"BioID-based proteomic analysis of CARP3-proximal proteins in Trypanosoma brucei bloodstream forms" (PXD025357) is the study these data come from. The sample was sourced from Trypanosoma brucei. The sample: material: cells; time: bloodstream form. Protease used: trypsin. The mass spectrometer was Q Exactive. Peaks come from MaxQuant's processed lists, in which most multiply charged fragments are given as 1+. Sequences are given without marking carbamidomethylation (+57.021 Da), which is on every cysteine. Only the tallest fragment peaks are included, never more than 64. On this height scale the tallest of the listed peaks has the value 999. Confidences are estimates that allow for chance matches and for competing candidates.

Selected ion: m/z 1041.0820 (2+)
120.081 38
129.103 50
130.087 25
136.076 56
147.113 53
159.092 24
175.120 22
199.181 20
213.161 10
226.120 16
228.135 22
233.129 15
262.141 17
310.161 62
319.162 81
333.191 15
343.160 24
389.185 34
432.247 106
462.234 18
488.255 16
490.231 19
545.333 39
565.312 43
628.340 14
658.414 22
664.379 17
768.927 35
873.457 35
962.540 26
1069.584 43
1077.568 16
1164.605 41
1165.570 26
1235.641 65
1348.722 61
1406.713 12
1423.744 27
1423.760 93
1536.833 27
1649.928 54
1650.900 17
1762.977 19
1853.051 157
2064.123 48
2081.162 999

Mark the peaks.
147.113 y1
262.141 y2
319.162 y3
432.247 y4
545.333 y5
658.414 y6
1853.051 y14
343.160 b3
490.231 b4
873.457 b7
1069.584 b9
1423.744 b10
1536.833 b11
768.927 b11²⁺
1649.928 b12
129.103 y1-H2O
130.087 y1-NH3
1406.713 b10-NH3
462.234 a4
2081.162 precursor
120.081 immonium F

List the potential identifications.
LDNFINRPVK(bio)LIIGDK (prob. 90%)

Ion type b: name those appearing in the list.
b3, b4, b7, b9, b10, b11 and b12.

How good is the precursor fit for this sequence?
Error -0.4 ppm vs. calculated m/z 1041.0824.

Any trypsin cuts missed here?
Missed sites: 0.